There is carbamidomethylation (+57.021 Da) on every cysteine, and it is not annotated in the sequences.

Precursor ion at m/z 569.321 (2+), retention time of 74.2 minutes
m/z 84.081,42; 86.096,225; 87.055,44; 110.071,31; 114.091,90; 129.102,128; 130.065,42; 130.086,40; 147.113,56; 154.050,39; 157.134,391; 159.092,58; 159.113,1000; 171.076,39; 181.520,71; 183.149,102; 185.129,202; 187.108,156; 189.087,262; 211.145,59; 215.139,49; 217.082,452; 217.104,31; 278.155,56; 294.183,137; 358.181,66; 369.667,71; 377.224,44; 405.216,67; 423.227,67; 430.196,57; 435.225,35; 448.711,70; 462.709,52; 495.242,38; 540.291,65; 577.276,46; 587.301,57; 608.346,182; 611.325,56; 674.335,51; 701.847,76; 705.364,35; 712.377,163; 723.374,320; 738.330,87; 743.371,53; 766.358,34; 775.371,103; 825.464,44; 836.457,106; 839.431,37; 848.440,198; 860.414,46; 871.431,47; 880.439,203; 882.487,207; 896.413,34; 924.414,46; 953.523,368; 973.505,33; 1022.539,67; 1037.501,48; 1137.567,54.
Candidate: ALAGLTAYVMK
Match confidence: confident, 99%
Modifications: none; Chemical formula: C52H88N12O14S; Calculated mass: 1136.6264 Da; Share of listed intensity explained: 30%; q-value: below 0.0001; Species: Toxoplasma gondii; Neutral mass: 1136.627 Da; Order not fixed by the main ion series: A1-L2
Fragment assignments:
* 157.134 = a2
* 953.523 = y9
* 86.096 = L/I immonium
* 882.487 = y8
* 185.129 = b2
* 712.377 = y6
* 129.102 = y1-H2O
* 540.291 = y4
* 147.113 = y1
* 611.325 = y5
* 278.155 = y2
* 825.464 = y7
* 377.224 = y3
* 84.081 = K-NH3 immonium
* 130.086 = y1-NH3
* 435.225 = TAYV internal
* 973.505 = b10-H2O

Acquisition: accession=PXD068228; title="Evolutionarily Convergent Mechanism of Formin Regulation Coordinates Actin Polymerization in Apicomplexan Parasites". Organism: Toxoplasma gondii ME49. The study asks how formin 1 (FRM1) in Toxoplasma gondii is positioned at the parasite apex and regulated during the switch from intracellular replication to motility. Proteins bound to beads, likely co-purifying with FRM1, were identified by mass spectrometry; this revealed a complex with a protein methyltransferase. The protease used was trypsin. Measurements were performed with Orbitrap Eclipse as the instrument.